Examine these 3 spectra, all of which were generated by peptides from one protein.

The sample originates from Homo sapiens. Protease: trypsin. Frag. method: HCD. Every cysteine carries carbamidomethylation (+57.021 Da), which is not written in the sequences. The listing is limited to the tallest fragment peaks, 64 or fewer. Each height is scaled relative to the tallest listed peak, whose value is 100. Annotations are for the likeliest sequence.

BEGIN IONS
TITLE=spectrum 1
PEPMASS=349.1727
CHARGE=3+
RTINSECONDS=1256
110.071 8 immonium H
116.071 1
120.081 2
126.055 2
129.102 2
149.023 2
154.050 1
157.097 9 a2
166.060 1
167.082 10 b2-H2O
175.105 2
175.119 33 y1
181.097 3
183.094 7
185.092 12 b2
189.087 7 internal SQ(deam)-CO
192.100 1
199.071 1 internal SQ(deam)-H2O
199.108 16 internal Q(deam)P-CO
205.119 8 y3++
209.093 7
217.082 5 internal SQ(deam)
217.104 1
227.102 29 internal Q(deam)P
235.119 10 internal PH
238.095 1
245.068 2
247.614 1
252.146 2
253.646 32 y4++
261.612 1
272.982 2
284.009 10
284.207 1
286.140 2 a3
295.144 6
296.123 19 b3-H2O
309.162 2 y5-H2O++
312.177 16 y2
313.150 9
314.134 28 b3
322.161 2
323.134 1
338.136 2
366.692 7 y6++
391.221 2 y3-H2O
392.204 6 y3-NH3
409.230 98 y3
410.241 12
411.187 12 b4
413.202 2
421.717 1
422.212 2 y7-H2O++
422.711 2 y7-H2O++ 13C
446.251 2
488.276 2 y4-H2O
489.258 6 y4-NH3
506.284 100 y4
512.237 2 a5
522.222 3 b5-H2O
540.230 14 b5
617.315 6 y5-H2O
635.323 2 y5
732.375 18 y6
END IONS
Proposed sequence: PSQ(deam)PEPPHR (very strong)

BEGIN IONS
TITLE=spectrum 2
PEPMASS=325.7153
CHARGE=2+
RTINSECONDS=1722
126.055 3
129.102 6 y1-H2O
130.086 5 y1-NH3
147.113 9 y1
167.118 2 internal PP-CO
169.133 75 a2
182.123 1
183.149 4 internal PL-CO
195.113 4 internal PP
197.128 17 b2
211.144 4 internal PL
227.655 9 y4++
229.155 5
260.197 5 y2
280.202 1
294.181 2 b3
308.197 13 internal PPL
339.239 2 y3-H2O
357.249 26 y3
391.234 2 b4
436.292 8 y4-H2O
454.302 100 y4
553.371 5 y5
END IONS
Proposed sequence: PVPPLK (very strong)

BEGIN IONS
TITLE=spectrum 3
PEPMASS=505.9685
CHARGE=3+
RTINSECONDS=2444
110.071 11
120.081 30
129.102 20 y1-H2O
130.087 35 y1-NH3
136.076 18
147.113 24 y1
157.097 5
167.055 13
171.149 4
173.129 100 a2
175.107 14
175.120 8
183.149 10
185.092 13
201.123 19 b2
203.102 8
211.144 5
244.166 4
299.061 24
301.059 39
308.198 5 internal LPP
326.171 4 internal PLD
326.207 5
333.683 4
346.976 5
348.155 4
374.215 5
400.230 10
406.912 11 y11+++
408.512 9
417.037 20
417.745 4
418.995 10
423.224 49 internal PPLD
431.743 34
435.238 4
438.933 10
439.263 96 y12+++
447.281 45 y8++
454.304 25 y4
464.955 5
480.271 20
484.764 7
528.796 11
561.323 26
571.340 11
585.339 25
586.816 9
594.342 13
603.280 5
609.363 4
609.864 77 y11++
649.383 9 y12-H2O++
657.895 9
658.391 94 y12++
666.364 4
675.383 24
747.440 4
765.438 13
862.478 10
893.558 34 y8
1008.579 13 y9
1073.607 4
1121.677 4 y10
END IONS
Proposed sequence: SLPPLDSRPVPPLK (very strong)

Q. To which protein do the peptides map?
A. Vacuolar protein sorting-associated protein 37D (VPS37D, Q86XT2).

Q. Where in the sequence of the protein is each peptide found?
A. SLPPLDSRPVPPLK (213-226), PVPPLK (221-226), PSQPEPPHR (243-251).

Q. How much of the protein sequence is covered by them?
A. The peptides include 23 of the 251 residues of the protein (9%).